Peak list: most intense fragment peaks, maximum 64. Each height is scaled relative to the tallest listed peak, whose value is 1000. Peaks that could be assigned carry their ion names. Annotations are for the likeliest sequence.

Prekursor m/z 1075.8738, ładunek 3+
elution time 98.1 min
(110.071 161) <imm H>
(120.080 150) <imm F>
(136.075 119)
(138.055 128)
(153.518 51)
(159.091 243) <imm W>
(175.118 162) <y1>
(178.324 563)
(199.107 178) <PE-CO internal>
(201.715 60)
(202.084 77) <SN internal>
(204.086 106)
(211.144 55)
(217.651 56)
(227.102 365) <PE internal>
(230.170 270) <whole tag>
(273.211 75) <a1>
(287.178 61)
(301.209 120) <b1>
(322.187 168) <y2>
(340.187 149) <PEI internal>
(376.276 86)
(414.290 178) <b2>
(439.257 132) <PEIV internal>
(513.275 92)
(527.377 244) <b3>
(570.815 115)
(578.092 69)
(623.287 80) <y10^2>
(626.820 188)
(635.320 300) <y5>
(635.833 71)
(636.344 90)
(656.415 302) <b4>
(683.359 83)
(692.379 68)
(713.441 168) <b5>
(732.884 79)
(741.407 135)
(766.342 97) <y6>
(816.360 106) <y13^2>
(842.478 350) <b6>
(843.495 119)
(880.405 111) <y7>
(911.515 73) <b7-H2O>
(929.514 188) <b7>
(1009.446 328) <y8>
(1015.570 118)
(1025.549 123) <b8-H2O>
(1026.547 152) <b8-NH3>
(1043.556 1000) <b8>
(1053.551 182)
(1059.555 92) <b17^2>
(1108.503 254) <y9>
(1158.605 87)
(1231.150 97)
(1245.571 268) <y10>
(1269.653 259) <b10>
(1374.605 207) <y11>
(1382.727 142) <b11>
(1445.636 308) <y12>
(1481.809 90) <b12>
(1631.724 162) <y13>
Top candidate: [+229.1629]-ALLEGESNPEIVIWAEHVENMPSEFR (confident, 99%)
Mods: a TMT 6/10/11-plex tag on the N-terminus; Elemental formula: C141[13C]4H222N35[15N]O45S; Calculated monoisotopic mass: 3224.6015 Da; Precursor error: -0.6 ppm; Cleavages seen: 22 of 25; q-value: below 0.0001; Organism: Homo sapiens; Precursor neutral mass: 3224.600 Da

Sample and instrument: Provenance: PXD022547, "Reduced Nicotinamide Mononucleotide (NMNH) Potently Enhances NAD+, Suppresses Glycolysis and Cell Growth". Sample from Homo sapiens. Recorded for this sample: material: cultured cells. Protein digestion was performed with trypsin. Acquisition details: instrument Orbitrap Fusion Lumos, fragmentation HCD.